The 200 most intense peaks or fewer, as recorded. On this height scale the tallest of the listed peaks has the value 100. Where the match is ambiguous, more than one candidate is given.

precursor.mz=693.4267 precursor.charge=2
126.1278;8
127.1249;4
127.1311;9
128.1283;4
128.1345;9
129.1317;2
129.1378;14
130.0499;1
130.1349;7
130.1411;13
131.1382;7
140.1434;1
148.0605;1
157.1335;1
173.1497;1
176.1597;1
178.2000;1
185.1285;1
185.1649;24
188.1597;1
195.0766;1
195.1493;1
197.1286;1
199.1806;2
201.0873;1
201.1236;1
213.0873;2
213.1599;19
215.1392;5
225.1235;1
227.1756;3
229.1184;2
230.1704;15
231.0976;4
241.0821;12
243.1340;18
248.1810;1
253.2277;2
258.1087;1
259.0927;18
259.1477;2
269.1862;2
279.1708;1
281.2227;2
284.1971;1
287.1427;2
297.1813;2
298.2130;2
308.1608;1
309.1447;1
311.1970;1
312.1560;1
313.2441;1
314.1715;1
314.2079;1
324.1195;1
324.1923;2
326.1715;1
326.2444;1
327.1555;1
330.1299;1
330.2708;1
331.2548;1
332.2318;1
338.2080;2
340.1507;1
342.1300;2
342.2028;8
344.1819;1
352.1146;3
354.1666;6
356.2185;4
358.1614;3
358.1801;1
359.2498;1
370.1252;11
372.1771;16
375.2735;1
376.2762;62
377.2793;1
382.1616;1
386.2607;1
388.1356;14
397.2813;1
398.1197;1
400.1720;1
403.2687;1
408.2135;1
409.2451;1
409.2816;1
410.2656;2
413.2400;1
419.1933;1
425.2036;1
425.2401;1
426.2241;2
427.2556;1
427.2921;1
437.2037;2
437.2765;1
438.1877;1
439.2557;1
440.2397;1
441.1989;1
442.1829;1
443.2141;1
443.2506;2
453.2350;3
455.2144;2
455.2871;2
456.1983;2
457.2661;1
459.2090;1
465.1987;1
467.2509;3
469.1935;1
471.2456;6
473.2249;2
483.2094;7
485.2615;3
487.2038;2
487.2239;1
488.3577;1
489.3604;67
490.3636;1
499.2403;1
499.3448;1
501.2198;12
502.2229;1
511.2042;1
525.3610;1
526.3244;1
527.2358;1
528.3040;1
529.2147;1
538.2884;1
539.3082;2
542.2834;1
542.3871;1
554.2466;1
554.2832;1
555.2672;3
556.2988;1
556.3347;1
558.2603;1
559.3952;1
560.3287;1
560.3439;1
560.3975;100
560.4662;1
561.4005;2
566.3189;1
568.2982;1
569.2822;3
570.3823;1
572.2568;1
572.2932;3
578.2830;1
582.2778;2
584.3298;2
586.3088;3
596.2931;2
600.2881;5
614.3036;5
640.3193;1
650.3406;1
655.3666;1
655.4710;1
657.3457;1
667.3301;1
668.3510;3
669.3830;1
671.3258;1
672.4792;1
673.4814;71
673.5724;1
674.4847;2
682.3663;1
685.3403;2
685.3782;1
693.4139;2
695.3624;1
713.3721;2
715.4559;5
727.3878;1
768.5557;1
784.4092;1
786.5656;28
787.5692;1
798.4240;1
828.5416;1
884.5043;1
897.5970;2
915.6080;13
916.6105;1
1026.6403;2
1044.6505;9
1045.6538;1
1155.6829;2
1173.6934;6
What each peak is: {"376.2762": "y1 +K(+229.16)", "489.3604": "y2 +L", "560.3975": "y3 +A", "673.4814": "y4 +L", "786.5656": "y5 +L", "915.6080": "y6 +E", "1044.6505": "y7 +E", "1173.6934": "y8 +E", "213.1599": "b2 +VL", "342.2028": "b3 +E", "471.2456": "b4 +E", "600.2881": "b5 +E", "713.3721": "b6 +L", "359.2498": "y1-NH3", "542.3871": "y3-H2O", "655.4710": "y4-H2O", "897.5970": "y6-H2O", "1026.6403": "y7-H2O", "1155.6829": "y8-H2O", "195.1493": "b2-H2O", "324.1923": "b3-H2O", "453.2350": "b4-H2O", "582.2778": "b5-H2O", "695.3624": "b6-H2O", "185.1649": "a2", "314.2079": "a3", "443.2506": "a4", "572.2932": "a5", "685.3782": "a6", "157.1335": "internal LA-CO", "185.1285": "internal LA", "199.1806": "internal LL-CO", "215.1392": "internal LE-CO", "225.1235": "internal LE-H2O", "227.1756": "internal LL", "231.0976": "internal EE-CO", "241.0821": "internal EE-H2O", "243.1340": "internal LE", "259.0927": "internal EE", "298.2130": "internal LLA", "338.2080": "internal ELL-H2O", "354.1666": "internal LEE-H2O", "356.2185": "internal ELL", "370.1252": "internal EEE-H2O", "372.1771": "internal LEE", "388.1356": "internal EEE", "427.2556": "internal ELLA", "485.2615": "internal EELL", "501.2198": "internal LEEE", "230.1704": "cleaved tag", "126.1278": "tag reporter", "127.1249": "tag reporter", "127.1311": "tag reporter", "128.1283": "tag reporter", "128.1345": "tag reporter", "129.1317": "tag reporter", "129.1378": "tag reporter", "130.1349": "tag reporter", "130.1411": "tag reporter", "131.1382": "tag reporter", "377.2793": "y1 isotope", "490.3636": "y2 isotope", "502.2229": "internal LEEE isotope", "561.4005": "y3 isotope", "674.4847": "y4 isotope", "787.5692": "y5 isotope", "916.6105": "y6 isotope", "1045.6538": "y7 isotope"}
Call: VLEEELLALK(+229.16), 99%
Mods: a TMT 6/10/11-plex tag on K10
Theoretical neutral mass: 1384.8380 Da
Error: +0.6 ppm
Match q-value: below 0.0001
From protein: 3-hydroxyisobutyryl-CoA hydrolase, mitochondrial (Hibch, Q8QZS1)
Protein's organism: Mus musculus
Neutral mass: 1384.839 Da
Residues whose order the peaks leave open: V1-L2

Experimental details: The sample analysed here came from Mus musculus. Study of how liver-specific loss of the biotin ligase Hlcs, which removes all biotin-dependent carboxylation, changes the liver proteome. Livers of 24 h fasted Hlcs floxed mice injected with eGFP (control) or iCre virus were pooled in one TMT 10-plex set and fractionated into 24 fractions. The sample: run type: fraction series; material: liver; genotype: Hlcs floxed; time: 24 h fasted; tmt mix: eGFP-injected control and iCre-injected Hlcs liver knockout; fraction: 16. The digestion used trypsin. Which instrument and fragmentation? Orbitrap Fusion Lumos and HCD.